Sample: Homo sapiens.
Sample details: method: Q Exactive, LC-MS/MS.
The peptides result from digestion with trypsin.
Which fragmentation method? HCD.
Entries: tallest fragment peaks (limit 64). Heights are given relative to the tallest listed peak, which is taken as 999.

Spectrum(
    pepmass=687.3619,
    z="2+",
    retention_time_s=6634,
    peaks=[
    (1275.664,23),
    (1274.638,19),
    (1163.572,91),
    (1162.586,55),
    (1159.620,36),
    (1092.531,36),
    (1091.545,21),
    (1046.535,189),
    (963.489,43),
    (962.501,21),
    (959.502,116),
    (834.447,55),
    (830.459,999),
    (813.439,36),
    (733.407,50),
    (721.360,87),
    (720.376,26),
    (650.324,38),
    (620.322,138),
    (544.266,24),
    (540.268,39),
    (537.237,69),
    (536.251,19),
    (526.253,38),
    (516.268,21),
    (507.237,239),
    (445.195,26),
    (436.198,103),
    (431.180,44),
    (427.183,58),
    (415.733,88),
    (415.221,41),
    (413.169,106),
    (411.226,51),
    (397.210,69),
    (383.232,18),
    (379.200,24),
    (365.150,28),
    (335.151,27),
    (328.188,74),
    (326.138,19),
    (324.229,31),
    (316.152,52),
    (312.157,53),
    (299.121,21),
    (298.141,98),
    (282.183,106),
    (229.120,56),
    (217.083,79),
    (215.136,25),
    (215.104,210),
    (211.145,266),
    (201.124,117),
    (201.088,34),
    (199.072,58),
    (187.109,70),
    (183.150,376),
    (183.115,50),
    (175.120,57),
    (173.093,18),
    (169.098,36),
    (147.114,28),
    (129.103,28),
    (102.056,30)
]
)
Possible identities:
- VDLSQ[+0.9840]PLIATC[+57.0215]R - almost certain, 99%
Modifications: deamidation on Q5 and carbamidomethylation on C11; Molecular formula: C58H100N16O20S; Theoretical neutral mass: 1372.7021 Da; Mass error: +5.2 ppm; Bond coverage: 11 of 11; Precursor neutral mass: 1372.709 Da; Residues whose order the peaks leave open: none
Labelled peaks:
ion	m/z
int(AT)	173.093
y1	175.120
int(LS-H2O)	183.115
int(PL-CO)	183.150
a2	187.109
int(SQ[+0.9840]-H2O)	199.072
int(LS)	201.124
int(PL)	211.145
b2	215.104
int(SQ[+0.9840])	217.083
int(DL)	229.120
int(DLS-H2O)	298.141
int(DLS)	316.152
int(PLI)	324.229
b3	328.188
y2	335.151
b4-H2O	397.210
b4	415.221
y7^2+	415.733
y3	436.198
int(DLSQ[+0.9840])	445.195
y4	507.237
a5	516.268
b5-H2O	526.253
b5	544.266
y5	620.322
y6	733.407
y7-NH3	813.439
y7	830.459
y8	959.502
y9	1046.535
y10	1159.620
y11	1274.638